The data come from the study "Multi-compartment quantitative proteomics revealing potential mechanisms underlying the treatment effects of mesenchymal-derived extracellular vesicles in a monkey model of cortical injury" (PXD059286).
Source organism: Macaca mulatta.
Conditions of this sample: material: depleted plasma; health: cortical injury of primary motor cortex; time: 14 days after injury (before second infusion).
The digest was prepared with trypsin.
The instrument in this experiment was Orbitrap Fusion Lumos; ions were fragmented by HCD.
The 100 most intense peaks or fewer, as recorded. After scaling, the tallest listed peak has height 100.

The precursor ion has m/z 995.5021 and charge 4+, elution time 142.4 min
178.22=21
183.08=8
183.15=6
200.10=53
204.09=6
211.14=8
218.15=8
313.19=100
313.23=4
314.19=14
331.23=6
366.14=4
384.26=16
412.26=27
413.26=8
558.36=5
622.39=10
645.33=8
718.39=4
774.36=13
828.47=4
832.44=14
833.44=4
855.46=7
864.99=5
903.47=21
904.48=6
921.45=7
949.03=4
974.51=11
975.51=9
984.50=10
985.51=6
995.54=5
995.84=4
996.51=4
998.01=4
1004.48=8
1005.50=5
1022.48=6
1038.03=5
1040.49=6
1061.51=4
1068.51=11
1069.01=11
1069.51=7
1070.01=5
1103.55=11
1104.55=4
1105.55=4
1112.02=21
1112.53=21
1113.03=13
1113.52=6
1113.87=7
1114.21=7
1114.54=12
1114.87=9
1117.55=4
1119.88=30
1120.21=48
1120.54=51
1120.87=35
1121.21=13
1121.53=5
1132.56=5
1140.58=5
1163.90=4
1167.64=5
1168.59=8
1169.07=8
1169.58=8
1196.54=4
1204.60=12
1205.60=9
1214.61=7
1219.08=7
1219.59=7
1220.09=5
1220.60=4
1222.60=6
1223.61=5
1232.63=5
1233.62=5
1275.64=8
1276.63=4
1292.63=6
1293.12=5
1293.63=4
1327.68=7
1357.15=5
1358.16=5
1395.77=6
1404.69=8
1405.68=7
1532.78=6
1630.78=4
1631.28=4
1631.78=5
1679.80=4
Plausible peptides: {"AQLVPLPPSTYVEFTISGTDC[Carbamidomethyl]VAKEATEAANC[Carbamidomethyl]NLLAK": "99%"}
Formula: C174H280N44O58S2
Monoisotopic mass: 3977.9755 Da
Mass error: +1.0 ppm
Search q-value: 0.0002
Residues whose order the peaks leave open: A1-Q2, P5-L6, P8-Y11, G18-A23, N33-L34, A36-K37
Matched peaks:
ion	m/z
b3+	313.19
b2+	200.10
y31+++ 2nd isotope	1120.54
y31+++ isotope	1120.21
y31+++ 3rd isotope	1120.87
y31+++	1119.88
b4+	412.26
y8+	903.47
y21++ isotope	1112.53
y21++	1112.02
a4+	384.26
y7+	832.44
b3+ isotope	314.19
y21++ 2nd isotope	1113.03
y11+	1204.60
y20++ isotope	1069.01
y9+	974.51
y20++	1068.51
y10+	1103.55
b6+	622.39
y11+ isotope	1205.60
y9+ isotope	975.51
b2-NH3+	183.08
PL internal	211.14
b4+ isotope	413.26
y2+	218.15
y13+	1404.69
y12+	1275.64
PPSTYV internal	645.33
y22++	1168.59
y20++ 2nd isotope	1069.51
y23++	1219.08
y8+ isotope	904.48
y3+	331.23
PL-CO internal	183.15
y14+	1532.78
y24++	1292.63
b13+	1395.77
y24++ isotope	1293.12
y30++ 2nd isotope	1631.78
y20++ 3rd isotope	1070.01
b11+	1167.64
y25++	1357.15
y5+	558.36
y7+ isotope	833.44
y12+ isotope	1276.63
y10+ isotope	1104.55
y30++ isotope	1631.28
y30++	1630.78
y6+	718.39
y24++ 2nd isotope	1293.63